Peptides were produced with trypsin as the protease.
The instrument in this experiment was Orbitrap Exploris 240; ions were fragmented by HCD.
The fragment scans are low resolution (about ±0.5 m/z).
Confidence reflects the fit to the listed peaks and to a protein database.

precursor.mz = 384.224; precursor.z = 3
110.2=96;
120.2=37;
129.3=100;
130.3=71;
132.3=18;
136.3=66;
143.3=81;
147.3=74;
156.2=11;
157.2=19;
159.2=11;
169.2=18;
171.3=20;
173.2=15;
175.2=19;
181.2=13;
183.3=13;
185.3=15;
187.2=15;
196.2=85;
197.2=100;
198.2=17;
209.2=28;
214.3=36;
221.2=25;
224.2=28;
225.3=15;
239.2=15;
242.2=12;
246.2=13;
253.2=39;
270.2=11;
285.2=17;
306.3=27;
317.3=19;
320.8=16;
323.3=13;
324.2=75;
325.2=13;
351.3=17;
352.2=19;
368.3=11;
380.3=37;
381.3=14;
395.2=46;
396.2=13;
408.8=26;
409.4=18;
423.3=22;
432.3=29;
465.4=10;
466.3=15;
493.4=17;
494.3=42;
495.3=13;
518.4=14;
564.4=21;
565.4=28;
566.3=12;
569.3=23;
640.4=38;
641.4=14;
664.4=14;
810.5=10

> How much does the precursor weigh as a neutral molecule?
Take the m/z, subtract 1.00728, multiply what remains by 3, and you get 1149.650 Da.

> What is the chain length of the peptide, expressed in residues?
11 residues.

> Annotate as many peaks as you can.
* 110.2 = immonium H
* 129.3 = y1-H2O
* 147.3 = y1
* 214.3 = a2
* 224.2 = b2-H2O
* 242.2 = b2
* 246.2 = y2
* 285.2 = y5++
* 317.3 = y3
* 320.8 = y6++
* 323.3 = b3-H2O
* 380.3 = b4-H2O
* 381.3 = b4-H2O 13C
* 432.3 = y4
* 569.3 = y5
* 640.4 = y6
* 641.4 = y6 13C
* 810.5 = y8

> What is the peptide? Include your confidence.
{"QIVGIAHDAVK": 0.99}